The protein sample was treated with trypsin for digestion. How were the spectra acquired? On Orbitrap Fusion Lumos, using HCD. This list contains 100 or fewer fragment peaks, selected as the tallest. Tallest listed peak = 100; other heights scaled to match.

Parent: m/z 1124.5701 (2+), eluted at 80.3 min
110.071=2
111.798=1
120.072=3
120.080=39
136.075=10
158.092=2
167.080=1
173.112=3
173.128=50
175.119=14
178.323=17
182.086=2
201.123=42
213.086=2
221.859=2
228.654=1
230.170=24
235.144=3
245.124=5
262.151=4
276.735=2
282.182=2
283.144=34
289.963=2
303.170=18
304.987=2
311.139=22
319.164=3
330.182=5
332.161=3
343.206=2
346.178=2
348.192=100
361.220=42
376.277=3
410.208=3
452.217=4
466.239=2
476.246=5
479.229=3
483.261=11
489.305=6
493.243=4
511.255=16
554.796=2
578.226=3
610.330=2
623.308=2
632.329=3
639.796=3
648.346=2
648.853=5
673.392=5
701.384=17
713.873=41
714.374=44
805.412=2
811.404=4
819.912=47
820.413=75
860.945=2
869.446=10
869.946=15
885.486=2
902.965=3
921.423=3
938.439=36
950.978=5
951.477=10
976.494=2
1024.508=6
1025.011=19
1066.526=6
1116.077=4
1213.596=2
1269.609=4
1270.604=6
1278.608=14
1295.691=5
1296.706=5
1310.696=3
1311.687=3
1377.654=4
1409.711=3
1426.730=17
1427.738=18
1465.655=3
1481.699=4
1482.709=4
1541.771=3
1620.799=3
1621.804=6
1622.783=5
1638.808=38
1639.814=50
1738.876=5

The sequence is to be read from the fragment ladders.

The precursor appears at m/z 1124.5701 with charge 2+; its neutral mass is 2247.126 Da.

y ions read from the C-terminal end; the starting point is water plus a proton (19.018):
y1 175.119: +156.101 = R
y2 262.151: +87.032 = S
y3 361.220: +99.069 = V
y4 476.246: +115.026 = D
y5 623.308: +147.062 = F
y? 938.439: +315.131 = a gap (could be E + W, in either order)
y? 1295.691: +357.252 = K(+229.16)
y? 1426.730: +131.039 = M
y? 1541.771: +115.041 = D
y? 1638.808: +97.037 = P
From the end of the y ladder to the whole peptide (MH+): 609.32 = a stretch that the mass alone does not identify

The b series is read from the N-terminus and starts from a proton (1.007):
b2 201.123: +200.116 = a gap (could be L/I + S, or T + V, in either order)
b3 348.192: +147.069 = F
b4 511.255: +163.063 = Y
b? 1310.696: +799.441 = a stretch that the mass alone does not identify

Given the precursor mass, the b ion at 511.255 and the y ion at 1638.808 break bonds that are 99.08 apart: V

Together the steps give <gap 200.116>FYVPDMK(tmt)<gap 315.131>FDVSR, with each open stretch written as its mass.

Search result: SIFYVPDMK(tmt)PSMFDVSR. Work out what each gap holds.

The gap of 200.116 is SI, calculated 200.116.
The gap of 315.131 is PSM, calculated 315.125.
Its calculated mass is 2247.127 Da, and the precursor gives 2247.126.

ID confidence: 0.99
Annotation: {"y1": 175.119, "y2": 262.151, "y3": 361.220, "y4": 476.246, "y5": 623.308, "y8": 938.439, "y9": 1295.691, "y9++": 648.346, "y10": 1426.730, "y10++": 713.873, "y11": 1541.771, "y12": 1638.808, "y12++": 819.912, "y13++": 869.446, "y14++": 950.978, "y15++": 1024.508, "b2": 201.123, "b3": 348.192, "b4": 511.255, "b9": 1310.696, "y1-NH3": 158.092, "y2-NH3": 245.124, "y3-H2O": 343.206, "y10-NH3": 1409.711, "y12-H2O": 1620.799, "y12-NH3": 1621.804, "y12-NH3++": 811.404, "b3-H2O": 330.182, "b4-H2O": 493.243, "a2": 173.128, "a4": 483.261, "int. PD": 213.086, "int. FY-CO": 283.144, "int. FY": 311.139, "int. FYV": 410.208, "int. MK(tmt)": 489.305, "int. PSMFD": 578.226, "int. MK(tmt)PS": 673.392, "int. PDMK(tmt)": 701.384, "Imm-F": 120.080, "Imm-Y": 136.075, "cleaved tag": 230.170, "y10++ M+1": 714.374, "y12++ M+1": 820.413, "y13++ M+1": 869.946, "y14++ M+1": 951.477, "y10 M+1": 1427.738, "y12 M+1": 1639.814}